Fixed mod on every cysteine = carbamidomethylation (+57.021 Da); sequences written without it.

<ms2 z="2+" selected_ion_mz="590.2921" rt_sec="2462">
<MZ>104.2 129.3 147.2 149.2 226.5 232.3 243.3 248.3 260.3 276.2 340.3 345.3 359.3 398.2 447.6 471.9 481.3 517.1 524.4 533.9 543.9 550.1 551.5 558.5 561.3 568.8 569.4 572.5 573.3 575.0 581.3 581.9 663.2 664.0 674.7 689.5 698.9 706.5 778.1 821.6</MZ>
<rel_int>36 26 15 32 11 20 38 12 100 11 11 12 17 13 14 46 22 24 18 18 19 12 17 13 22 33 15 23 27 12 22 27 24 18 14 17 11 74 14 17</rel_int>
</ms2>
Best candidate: MQVDPQK[+43.0058]YK (0.85)
Modified residues: carbamylation on K7
Chemical formula: C51H82N14O16S
Calculated monoisotopic mass: 1178.5754 Da
Share of listed intensity explained: 37%
Bond coverage: 5 of 8
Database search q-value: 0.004
Observed mass: 1178.570 Da
Explained peaks: y1+ 147.2, y3+ 481.3, y5+ 706.5, y6+ 821.6, b2+ 260.3, b3+ 359.3, y1-H2O+ 129.3, y5-NH3+ 689.5, b2-NH3+ 243.3, precursor-H2O++ 581.3

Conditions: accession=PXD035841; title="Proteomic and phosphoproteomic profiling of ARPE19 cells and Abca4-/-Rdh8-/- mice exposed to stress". Species in the dataset: Homo sapiens and Mus musculus. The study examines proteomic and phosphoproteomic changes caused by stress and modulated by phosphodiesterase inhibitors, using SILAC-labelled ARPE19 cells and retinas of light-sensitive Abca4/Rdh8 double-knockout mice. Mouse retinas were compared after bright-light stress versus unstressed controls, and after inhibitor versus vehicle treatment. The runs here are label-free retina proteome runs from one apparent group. Sample details: genotype: Abca4-/-Rdh8-/- double knockout; material: retina. Digestion protease: trypsin. Fragmentation: HCD; instrument: Orbitrap Fusion Lumos. MS2 resolution: low (0.5 m/z tolerance).